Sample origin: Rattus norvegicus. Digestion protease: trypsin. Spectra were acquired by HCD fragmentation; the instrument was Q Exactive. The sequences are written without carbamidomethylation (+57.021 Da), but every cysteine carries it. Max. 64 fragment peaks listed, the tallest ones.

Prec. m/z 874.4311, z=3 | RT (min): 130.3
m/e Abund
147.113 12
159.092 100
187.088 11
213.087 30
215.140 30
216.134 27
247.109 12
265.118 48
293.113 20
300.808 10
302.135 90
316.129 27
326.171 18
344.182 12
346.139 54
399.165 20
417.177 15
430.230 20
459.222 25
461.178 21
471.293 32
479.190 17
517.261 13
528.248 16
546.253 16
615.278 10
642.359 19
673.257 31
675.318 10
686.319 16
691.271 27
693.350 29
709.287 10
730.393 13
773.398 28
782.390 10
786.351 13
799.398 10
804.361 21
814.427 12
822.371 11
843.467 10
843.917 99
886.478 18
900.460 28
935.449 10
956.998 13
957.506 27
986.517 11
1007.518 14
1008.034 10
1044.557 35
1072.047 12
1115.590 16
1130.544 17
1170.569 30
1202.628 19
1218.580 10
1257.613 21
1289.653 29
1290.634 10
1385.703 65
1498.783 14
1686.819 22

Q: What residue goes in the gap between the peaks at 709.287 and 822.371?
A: The gap equals 113.084 and corresponds to leucine or isoleucine (L/I), which has a residue mass of 113.084.

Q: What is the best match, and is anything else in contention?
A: EYWETLLPASGRPFCPSLSKPDA
Assignment confidence: very strong, 99%

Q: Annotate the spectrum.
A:
immonium W: 159.092
y16++: 843.917
y3+: 302.135
b12-H2O+: 1385.703
a2+: 265.118
PD internal: 213.087
TL internal: 215.140
b12-H2O++: 693.350
y17++: 900.460
y18++ 13C: 957.506
WE internal: 316.129
b5-H2O+: 691.271
SK internal: 216.134
y16+: 1686.819
b22-H2O++: 1257.613
b3-H2O+: 461.178
b6-H2O+: 804.361
y4+: 430.230
WET-H2O internal: 399.165
b2+: 293.113
ETL-H2O internal: 326.171
b3+: 479.190
WET internal: 417.177
y19++: 1007.518
y18++: 956.998
y5+: 517.261
y20++: 1072.047
ETL internal: 344.182
y8+: 814.427
b6+: 822.371
y11+: 1218.580
b7+: 935.449
b5+: 709.287

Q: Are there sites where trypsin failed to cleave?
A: No site was missed.

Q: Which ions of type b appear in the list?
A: b2, b3, b5, b6 and b7.

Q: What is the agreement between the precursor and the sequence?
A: The m/z should be 874.4283 in theory, so the error is +3.2 ppm.

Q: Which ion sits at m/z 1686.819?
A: You are looking at y16+ at m/z 1686.819, which corresponds to the last 16 residues (PASGRPFCPSLSKPDA), charge 1+.